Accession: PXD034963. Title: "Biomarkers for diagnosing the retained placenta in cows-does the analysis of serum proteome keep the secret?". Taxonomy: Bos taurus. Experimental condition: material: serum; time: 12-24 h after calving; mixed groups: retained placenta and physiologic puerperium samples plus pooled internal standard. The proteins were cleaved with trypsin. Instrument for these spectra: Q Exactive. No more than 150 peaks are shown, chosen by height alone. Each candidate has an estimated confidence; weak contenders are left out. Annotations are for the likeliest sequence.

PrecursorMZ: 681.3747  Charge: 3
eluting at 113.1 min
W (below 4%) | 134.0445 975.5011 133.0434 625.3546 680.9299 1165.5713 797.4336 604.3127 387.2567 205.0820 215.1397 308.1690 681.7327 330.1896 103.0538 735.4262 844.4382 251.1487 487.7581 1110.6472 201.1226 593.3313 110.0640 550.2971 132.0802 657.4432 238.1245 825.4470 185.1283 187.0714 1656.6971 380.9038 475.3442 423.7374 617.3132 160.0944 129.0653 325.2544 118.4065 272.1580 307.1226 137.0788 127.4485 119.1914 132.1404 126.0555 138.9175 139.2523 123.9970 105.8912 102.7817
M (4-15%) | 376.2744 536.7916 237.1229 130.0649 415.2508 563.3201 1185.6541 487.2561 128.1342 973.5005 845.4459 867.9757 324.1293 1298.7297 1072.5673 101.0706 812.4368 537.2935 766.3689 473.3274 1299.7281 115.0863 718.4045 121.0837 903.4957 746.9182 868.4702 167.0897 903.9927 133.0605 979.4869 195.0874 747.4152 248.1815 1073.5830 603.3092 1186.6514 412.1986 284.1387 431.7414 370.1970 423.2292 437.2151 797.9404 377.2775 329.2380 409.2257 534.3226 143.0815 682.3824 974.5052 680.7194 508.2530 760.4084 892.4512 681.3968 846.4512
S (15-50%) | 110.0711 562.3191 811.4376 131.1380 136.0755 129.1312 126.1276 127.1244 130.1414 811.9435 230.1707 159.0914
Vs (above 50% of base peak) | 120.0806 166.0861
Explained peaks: y1 = 166.0861 | y2 = 237.1229 | y5 = 550.2971 | b2 = 415.2508 | b3 = 562.3191 | b5 = 845.4459 | b6 = 973.5005 | b7 = 1072.5673 | b8 = 1185.6541 | b9 = 1298.7297 | b10++ = 718.4045 | b11++ = 746.9182 | b12++ = 811.4376 | b13++ = 867.9757 | b14++ = 903.4957 | a2 = 387.2567 | a3 = 534.3226 | int. AA-CO = 115.0863 | int. AA = 143.0815 | int. IA = 185.1283 | int. GE = 187.0714 | int. HG = 195.0874 | int. LH = 251.1487 | int. PW = 284.1387 | int. LHG = 308.1690 | int. HGE = 324.1293 | int. PWQ = 412.1986 | int. LHGE = 437.2151 | Imm-Q = 101.0706 | Imm-H = 110.0711 | Imm-F = 120.0806 | Imm-W = 159.0914 | whole tag = 230.1707 | reporter ion = 126.1276 | reporter ion = 127.1244 | reporter ion = 128.1342 | reporter ion = 129.1312 | reporter ion = 130.1414 | reporter ion = 131.1380 | Imm-F M+1 = 121.0837 | reporter ion M+1 = 132.1404 | Imm-W M+1 = 160.0944 | y1 M+1 = 167.0897 | y2 M+1 = 238.1245 | b3 M+1 = 563.3201 | b11++ M+1 = 747.4152 | b12++ M+1 = 811.9435 | b5 M+1 = 846.4512 | b13++ M+1 = 868.4702 | b14++ M+1 = 903.9927 | b6 M+1 = 974.5052 | b6 M+2 = 975.5011 | b8 M+1 = 1186.6514 | b9 M+1 = 1299.7281
Possible peptides: {"[+229.1629]-GQFPWQVLLHGEIAAF": "99%"}
Modifications: a TMT 6/10/11-plex tag on the N-terminus; Calculated mass: 2041.0988 Da; Precursor mass error: +1.7 ppm; Explained intensity: 69%; Cleavages seen: 13 of 15; From protein: Coagulation factor IX (F9, P00741); Location: 237-252; Measured neutral mass: 2041.102 Da